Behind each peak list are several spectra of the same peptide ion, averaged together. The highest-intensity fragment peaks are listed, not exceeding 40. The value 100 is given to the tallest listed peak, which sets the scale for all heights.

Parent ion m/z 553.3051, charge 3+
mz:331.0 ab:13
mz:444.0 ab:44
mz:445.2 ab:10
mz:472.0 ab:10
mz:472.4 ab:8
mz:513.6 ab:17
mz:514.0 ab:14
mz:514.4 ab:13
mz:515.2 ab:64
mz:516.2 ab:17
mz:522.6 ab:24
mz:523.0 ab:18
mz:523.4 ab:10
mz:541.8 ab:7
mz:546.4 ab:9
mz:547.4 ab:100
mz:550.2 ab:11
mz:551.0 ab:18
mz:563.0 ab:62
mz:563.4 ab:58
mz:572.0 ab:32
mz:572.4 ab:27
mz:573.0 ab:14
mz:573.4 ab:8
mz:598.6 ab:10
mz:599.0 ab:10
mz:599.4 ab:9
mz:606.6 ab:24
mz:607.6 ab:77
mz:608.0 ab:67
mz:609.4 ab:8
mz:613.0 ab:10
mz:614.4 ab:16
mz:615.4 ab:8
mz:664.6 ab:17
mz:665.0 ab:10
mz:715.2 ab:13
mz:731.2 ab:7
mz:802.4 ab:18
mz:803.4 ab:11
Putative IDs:
1) NSEKELELTVALPSK (probable)
Modifications: none; Calculated monoisotopic mass: 1656.8934 Da; Intensity explained: 53%; Cleavages seen: 4 of 14
Marked peaks: y3 or b3 at 331.0; y4 at 444.0; b8^2+ at 472.0; y5 at 515.2; y5 iso1 at 516.2; b9^2+ at 522.6; precursor-18^3+ at 547.4; b10-18^2+ at 563.4; b10^2+ at 572.0; b11^2+ at 607.6; y6 at 614.4; y6 iso1 at 615.4; y12^2+ or b12^2+ at 664.6; y7 at 715.2

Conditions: The material is from Danio rerio. Peptides were fragmented with CID. Expect fragment mass errors of up to 0.5 m/z.